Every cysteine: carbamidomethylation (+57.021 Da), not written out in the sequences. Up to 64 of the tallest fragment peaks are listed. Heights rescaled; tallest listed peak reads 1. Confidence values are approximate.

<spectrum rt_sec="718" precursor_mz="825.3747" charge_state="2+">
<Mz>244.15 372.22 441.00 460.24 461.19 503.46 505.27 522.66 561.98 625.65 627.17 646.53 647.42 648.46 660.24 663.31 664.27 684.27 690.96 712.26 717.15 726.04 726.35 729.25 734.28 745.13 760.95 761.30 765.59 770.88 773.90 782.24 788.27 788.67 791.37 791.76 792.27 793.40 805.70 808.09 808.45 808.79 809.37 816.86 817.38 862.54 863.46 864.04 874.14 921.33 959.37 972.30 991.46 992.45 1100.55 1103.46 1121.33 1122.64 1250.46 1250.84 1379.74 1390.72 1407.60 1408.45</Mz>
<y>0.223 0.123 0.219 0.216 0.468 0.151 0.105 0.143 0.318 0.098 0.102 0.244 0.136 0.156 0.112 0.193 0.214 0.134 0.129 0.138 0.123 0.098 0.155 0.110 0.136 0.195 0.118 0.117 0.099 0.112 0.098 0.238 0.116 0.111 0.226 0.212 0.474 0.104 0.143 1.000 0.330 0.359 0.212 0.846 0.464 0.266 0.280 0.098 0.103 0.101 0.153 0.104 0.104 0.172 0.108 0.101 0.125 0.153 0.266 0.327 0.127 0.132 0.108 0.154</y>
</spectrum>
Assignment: EAAEEEEAGSSSTKPK 0.99
Modified residues: none
Matched intensity: 18%
Bond coverage: 7 of 15
Neutral mass: 1648.735 Da
Order taken from the database: A2-E4, S10-T13, K14-K16
Peak identities:
y2 or a3: 244.15
y3: 372.22
y12²⁺: 625.65
y7: 734.28
y15²⁺: 760.95
b7: 788.27
y8: 791.37
precursor-H2O²⁺: 816.86
y9: 862.54
y10: 991.46
y11-NH3: 1103.46

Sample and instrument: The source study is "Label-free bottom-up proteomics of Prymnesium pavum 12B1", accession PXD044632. Taxon: Prymnesium parvum. Sample conditions: strain: 12B1; material: lyophilized cell pellet; extract: tryptic peptides (urea/SDS lysate). Digested with trypsin. Instrument: Orbitrap Fusion, CID. Fragment masses are of low resolution, good to about 0.5 m/z.